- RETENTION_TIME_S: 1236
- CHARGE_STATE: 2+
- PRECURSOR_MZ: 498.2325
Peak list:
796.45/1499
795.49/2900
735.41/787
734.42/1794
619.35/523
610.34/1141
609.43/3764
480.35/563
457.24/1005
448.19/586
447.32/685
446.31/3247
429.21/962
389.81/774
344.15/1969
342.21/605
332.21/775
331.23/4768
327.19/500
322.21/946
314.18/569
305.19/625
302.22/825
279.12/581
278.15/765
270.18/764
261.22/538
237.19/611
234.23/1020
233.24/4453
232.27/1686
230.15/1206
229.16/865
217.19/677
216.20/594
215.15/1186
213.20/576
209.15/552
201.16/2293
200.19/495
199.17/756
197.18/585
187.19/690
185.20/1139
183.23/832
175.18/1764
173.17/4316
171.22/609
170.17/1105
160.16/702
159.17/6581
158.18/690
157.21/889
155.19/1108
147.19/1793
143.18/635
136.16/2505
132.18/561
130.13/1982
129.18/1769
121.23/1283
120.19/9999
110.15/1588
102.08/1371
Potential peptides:
* AEWYDVGR, 0.99
Elemental formula: C45H62N12O14 | Precursor mass error: -0.4 ppm | Matched intensity: 43% | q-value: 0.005 | From protein: Hexamerin 70c (Hex70c, A0A8U1C2Y4) | Residues: 54-61 | Taxon: Apis mellifera | Measured neutral mass: 994.450 Da
Interpreted peaks:
136.16	imm(Y)
157.21	y1-H2O
159.17	imm(W)
173.17	a2
175.18	y1
183.23	b2-H2O
201.16	b2
215.15	y2-NH3
232.27	y2
305.19	y5^2+
314.18	y3-NH3
331.23	y3
446.31	y4
447.32	y4 isotope
609.43	y5
610.34	y5 isotope
795.49	y6
796.45	y6 isotope

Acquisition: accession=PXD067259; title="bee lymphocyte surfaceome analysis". The sample is from Apis mellifera. Recorded for this sample: material: hemocytes; extract: cell-surface tryptic shaving peptides. Protein digestion was performed with trypsin. Tandem mass spectra were obtained on Orbitrap Exploris 240 by means of HCD fragmentation. Fragment m/z values are accurate only to about 0.5.